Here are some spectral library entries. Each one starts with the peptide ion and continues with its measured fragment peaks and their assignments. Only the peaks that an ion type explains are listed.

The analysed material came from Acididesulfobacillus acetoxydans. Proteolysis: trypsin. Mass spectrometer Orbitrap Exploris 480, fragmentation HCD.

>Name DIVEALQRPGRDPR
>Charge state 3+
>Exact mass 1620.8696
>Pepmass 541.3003
mz | Relative | label
101.072 | 4 | imm(Q)
175.120 | 21 | y1+
185.165 | 14 | int. IV-CO
201.125 | 24 | a2+
213.161 | 9 | int. IV
229.120 | 10 | b2+
272.173 | 94 | y2+
583.335 | 4 | y10++
583.839 | 5 | y10++ iso1
618.347 | 7 | b11++
639.349 | 3 | y11-NH3++
647.850 | 3 | y11++
675.864 | 100 | b12++
697.386 | 12 | y6+
//
P(correct): 99%

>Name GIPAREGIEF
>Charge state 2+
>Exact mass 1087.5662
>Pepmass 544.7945
mz | Relative | label
102.055 | 14 | imm(E)
120.082 | 27 | imm(F)
143.119 | 72 | a2+
166.087 | 41 | y1+
171.114 | 13 | b2+
277.120 | 28 | y2-H2O+
295.131 | 3 | y2+
312.680 | 5 | b6++
450.734 | 6 | y8-H2O++
459.740 | 67 | y8++
511.264 | 8 | int. PAREG
536.285 | 7 | precursor-NH3++
596.357 | 13 | a6+
624.349 | 41 | b6+
750.380 | 6 | y6+
794.453 | 5 | b8+
821.420 | 14 | y7+
918.473 | 100 | y8+
923.501 | 7 | b9+
//
P(correct): 99%

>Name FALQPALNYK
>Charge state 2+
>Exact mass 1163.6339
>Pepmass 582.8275
mz | Relative | label
101.071 | 8 | imm(Q)
120.081 | 35 | imm(F)
129.103 | 5 | y1-H2O+
147.114 | 3 | y1+
191.118 | 18 | a2+
219.114 | 38 | b2+
282.180 | 2 | int. PAL
310.178 | 4 | y2+
313.189 | 2 | int. ALQ
332.198 | 10 | b3+
353.203 | 4 | y6++
396.227 | 6 | int. PALN
407.195 | 3 | y3-NH3+
424.221 | 11 | y3+
559.288 | 6 | int. PALNY
608.342 | 6 | y5+
705.396 | 100 | y6+
833.455 | 5 | y7+
946.539 | 10 | y8+
1017.580 | 5 | y9+
//
P(correct): 99%